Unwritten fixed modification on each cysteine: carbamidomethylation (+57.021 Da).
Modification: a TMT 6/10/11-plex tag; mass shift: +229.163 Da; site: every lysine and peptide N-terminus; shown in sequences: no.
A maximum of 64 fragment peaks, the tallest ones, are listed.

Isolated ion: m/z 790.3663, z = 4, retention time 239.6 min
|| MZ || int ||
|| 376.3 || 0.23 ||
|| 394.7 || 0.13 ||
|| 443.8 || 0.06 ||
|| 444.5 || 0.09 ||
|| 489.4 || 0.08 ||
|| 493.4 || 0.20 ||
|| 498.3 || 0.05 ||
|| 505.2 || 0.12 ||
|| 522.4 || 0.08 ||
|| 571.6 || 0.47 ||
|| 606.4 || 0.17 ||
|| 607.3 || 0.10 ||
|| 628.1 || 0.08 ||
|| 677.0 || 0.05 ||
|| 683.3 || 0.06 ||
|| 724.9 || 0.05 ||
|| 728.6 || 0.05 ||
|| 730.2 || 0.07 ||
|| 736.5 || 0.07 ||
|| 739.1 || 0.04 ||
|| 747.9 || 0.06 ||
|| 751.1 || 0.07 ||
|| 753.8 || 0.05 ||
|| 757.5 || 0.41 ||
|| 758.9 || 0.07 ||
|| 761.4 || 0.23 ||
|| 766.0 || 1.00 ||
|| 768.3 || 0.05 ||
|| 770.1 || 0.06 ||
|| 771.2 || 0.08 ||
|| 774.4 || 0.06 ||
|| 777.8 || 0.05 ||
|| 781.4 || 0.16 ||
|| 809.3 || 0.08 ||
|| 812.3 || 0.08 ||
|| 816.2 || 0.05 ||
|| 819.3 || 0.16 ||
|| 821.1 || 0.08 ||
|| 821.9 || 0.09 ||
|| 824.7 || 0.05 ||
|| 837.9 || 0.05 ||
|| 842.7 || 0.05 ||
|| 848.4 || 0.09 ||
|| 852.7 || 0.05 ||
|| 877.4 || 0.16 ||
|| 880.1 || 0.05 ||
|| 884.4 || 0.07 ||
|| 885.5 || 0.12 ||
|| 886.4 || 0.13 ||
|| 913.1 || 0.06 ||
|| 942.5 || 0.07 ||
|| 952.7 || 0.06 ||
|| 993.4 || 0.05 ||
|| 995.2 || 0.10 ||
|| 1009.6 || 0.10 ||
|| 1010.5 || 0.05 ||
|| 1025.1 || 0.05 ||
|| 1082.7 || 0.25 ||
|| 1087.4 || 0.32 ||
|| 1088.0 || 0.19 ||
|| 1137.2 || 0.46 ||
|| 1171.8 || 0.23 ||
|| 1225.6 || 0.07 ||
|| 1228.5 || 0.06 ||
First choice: GSGDTSNFDDYEEEEIRVS(+79.97)ITEK
Confidence: 0.90
Not ruled out: GSGDTSNFDDYEEEEIRVSIT(+79.97)EK 0.10
The fragments leave the site open.
Error: -0.7 ppm
Bond coverage: 10 of 22
Source protein: cAMP-dependent protein kinase catalytic subunit beta (Prkacb, P68181)
Residues: 321-343
Species: Mus musculus
Order not shown by the fragments: G1-N7, Y11-I16, S19-I20
Peaks accounted for, assuming the first: [(376.3, "y1"), (394.7, "y5-H3PO4^2"), (444.5, "y6-H3PO4^2"), (493.4, "y6^2"), (505.2, "y2"), (522.4, "y7-H3PO4^2"), (571.6, "y7^2"), (606.4, "y3"), (766.0, "prec-H3PO4^4"), (848.4, "b7"), (886.4, "y5"), (995.2, "b8"), (1009.6, "b16^2"), (1025.1, "y14^2"), (1082.7, "y15^2"), (1087.4, "b17^2"), (1137.2, "b18^2"), (1171.8, "b19-H3PO4^2"), (1225.6, "b10")]

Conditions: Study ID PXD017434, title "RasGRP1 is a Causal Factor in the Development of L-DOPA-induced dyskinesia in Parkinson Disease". The sample is from Mus musculus. Striatum lysed in RIPA, acetone precipitated, reduced/alkylated, trypsin digested, TMT labelled and pooled; phosphopeptides enriched with Fe-NTA; nanoLC on PepMap C18 (240 min gradient), Orbitrap Fusion SPS-MS3. The sample: material: striatum; treatment: L-DOPA; extract: phosphopeptide enrichment (Fe-NTA). Digestion was done with trypsin. Acquired on Orbitrap Fusion with CID. Fragment tolerance: 0.5 m/z.